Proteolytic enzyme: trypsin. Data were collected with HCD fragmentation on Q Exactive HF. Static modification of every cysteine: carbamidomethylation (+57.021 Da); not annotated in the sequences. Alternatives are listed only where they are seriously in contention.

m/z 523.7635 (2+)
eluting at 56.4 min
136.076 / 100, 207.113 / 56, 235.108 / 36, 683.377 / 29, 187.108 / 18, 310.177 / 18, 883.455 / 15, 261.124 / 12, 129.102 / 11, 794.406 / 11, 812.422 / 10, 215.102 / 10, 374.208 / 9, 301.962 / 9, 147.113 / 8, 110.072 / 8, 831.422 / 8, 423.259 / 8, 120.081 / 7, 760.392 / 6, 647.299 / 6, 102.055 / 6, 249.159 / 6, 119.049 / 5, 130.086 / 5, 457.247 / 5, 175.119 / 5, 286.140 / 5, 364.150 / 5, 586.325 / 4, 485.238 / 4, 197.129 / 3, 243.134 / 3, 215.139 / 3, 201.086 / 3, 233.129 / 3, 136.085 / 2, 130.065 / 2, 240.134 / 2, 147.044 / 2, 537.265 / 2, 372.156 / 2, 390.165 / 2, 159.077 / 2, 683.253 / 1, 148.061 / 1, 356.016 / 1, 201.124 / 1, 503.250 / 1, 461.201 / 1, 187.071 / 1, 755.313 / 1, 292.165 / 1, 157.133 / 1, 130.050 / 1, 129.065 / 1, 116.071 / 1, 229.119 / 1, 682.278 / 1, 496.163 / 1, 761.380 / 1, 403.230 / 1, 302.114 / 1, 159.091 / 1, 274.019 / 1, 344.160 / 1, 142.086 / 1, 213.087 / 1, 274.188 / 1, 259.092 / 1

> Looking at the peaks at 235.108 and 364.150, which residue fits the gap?
Gap: 129.042 | Match: glutamate (E) | Residue mass: 129.043

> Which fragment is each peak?
147.113 y1 +K
310.177 y2 +Y
423.259 y3 +I
586.325 y4 +Y
683.377 y5 +P
812.422 y6 +E
883.455 y7 +A
235.108 b2 +YA
364.150 b3 +E
461.201 b4 +P
129.102 y1-18
130.086 y1-17
292.165 y2-18
794.406 y6-18
207.113 a2
201.086 internal-AE
233.129 internal-PY-28
261.124 internal-PY
372.156 internal-EPY-18
374.208 internal-PYI
390.165 internal-EPY
503.250 internal-EPYI
102.055 imm E
136.076 imm Y

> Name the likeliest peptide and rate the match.
YAEPYIYK (0.99)

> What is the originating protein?
Plant invertase/pectin methylesterase inhibitor superfamily protein (MQD22.12, Q9FJR3), residues 37 to 44 (other genes whose proteins hold it: 3).